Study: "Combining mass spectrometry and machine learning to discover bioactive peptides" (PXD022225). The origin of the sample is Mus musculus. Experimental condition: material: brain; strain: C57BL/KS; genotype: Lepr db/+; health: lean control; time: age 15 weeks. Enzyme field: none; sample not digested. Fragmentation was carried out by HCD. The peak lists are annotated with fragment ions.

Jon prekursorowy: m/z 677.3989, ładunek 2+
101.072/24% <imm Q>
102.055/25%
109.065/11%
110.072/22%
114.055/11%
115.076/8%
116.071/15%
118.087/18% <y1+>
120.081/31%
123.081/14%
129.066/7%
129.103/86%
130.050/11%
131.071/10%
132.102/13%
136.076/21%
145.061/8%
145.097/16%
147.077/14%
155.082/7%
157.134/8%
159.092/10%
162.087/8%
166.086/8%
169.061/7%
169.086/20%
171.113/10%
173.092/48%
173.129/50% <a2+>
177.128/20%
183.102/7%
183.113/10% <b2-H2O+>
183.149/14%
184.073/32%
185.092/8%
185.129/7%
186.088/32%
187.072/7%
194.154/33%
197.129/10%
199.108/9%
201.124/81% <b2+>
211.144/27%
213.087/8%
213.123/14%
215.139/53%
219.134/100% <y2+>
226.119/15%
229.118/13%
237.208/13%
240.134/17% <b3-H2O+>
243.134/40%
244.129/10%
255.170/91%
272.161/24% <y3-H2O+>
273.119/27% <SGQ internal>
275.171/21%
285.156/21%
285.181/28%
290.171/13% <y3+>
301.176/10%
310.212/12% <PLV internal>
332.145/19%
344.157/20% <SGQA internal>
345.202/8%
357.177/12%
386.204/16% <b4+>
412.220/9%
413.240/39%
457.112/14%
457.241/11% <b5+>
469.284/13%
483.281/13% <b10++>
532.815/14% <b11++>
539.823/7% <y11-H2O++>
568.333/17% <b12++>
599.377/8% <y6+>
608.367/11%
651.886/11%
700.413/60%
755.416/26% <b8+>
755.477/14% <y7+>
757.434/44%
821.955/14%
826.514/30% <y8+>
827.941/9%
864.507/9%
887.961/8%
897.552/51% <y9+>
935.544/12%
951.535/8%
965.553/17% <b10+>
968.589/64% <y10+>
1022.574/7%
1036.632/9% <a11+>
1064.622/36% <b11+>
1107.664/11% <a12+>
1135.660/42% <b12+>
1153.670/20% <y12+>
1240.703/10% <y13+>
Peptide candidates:
1) LSGQAAARPLVATV [firm]
Chemical formula: C59H104N18O18; Protein match: Cytochrome b-c1 complex subunit Rieske, mitochondrial (Uqcrfs1, Q9CR68); Protein's organism: Mus musculus; Neutral mass: 1352.783 Da; Residues whose order the peaks leave open: G3-Q4, P9-L10